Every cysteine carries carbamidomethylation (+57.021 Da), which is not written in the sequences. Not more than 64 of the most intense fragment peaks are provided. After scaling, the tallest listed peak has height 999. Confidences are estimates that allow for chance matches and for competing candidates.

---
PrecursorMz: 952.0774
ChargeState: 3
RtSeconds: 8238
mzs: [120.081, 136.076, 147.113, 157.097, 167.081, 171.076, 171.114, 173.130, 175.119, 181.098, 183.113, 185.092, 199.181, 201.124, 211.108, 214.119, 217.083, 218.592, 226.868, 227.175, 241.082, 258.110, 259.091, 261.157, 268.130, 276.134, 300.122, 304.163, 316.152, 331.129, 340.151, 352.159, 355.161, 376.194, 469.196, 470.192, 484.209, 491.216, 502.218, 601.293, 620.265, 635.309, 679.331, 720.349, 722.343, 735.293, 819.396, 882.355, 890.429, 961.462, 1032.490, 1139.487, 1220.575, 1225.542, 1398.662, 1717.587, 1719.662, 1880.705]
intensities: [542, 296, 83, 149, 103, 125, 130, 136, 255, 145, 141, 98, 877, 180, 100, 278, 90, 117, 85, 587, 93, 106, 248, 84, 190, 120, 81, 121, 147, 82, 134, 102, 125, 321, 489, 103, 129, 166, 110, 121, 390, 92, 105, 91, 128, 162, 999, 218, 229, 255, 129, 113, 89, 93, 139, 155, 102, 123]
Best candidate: IIFPSTSEVYGMCDDKEFDEDNSR (confidence 90%)
Mods: only the fixed ones | Molecular formula: C121H180N30O46S2 | Monoisotopic mass: 2853.2109 Da | Error: -0.2 ppm | Share of listed intensity explained: 38% | Cleavages seen: 9 of 23 | From protein: Bifunctional polymyxin resistance protein ArnA (arnA, B4ETL7) | Order taken from the database: F3-V9, Y10-D15, K16-E17, N22-S23
Assigned peaks:
- y1, 175.119
- y3, 376.194
- y4, 491.216
- y5, 620.265
- y6, 735.293
- y7, 882.355
- y9, 1139.487
- y15, 1880.705
- b2, 227.175
- a2, 199.181
- internal SEV, 316.152
- internal PSTSE, 502.218
- imm F, 120.081
- imm Y, 136.076
Probably co-isolated: GNPTVEAEVHLEGGFVGMAAAPSGASTGSR/3 at m/z 952.79, with y7 635.309, y8 722.343, y9 819.396, y10 890.429, y14 1220.575

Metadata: Species in the dataset: Candida albicans and Proteus mirabilis HI4320. Enzymatic digestion was performed using trypsin. Source instrument: Q Exactive HF.